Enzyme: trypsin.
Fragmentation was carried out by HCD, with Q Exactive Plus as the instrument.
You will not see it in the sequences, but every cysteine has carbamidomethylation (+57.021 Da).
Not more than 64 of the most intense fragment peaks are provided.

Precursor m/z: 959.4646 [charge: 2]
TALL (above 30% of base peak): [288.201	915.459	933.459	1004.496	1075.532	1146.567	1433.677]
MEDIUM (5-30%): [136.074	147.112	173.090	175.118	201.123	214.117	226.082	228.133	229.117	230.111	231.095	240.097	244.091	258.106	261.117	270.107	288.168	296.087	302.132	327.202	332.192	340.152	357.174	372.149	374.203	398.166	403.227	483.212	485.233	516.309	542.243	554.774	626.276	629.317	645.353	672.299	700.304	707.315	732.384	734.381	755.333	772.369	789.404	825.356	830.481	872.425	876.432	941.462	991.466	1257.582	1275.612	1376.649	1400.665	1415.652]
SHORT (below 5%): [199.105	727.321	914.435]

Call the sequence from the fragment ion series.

The precursor ion (m/z 959.4646, charge 2+) has a neutral mass of 1916.915 Da.

y-ion series, C-terminus onward, starting at 19.018 (water plus a proton):
y1 175.118: +156.100 = R
y2 288.201: +113.083 = L/I
y3 403.227: +115.026 = D
y4 516.309: +113.082 = L/I
y5 645.353: +129.044 = E
y6 732.384: +87.031 = S
y7 789.404: +57.020 = G
y8 876.432: +87.028 = S
y9 933.459: +57.027 = G
y10 1004.496: +71.037 = A
y11 1075.532: +71.036 = A
y12 1146.567: +71.035 = A
y13 1275.612: +129.045 = E
y14 1376.649: +101.037 = T
y15 1433.677: +57.028 = G
Whole peptide (MH+) minus the last y ion: 484.24 = an open gap

b series from the N-terminal end, starting value H+ (1.007):
b2 228.133: +227.126 = a gap that fits A + R, or L/I + N, or Q + V (order open)
b3 357.174: +129.041 = E
b4 485.233: +128.059 = Q

That gives (227.126 Da)EQGTEAAAGSGSELDLR; these steps do not settle the rest. Mass does not tell L from I, so L stands for either.

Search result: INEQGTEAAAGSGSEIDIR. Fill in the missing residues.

227.126: IN, 227.127 by calculation
The peptide's calculated mass is 1916.908 Da.

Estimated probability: 0.99
Peak annotations: 175.12 (y1); 288.20 (y2); 403.23 (y3); 516.31 (y4); 645.35 (y5); 732.38 (y6); 789.40 (y7); 876.43 (y8); 933.46 (y9); 1004.50 (y10); 1075.53 (y11); 1146.57 (y12); 1275.61 (y13); 1376.65 (y14); 1433.68 (y15); 228.13 (b2); 357.17 (b3); 485.23 (b4); 340.15 (b3-NH3); 626.28 (b6-NH3); 201.12 (int ID-CO); 214.12 (int AAA); 226.08 (int NE-H2O); 229.12 (int ID); 230.11 (int EQ-CO); 231.10 (int TE); 240.10 (int EQ-H2O); 244.09 (int NE); 258.11 (int EQ); 302.13 (int TEA); 372.15 (int NEQ)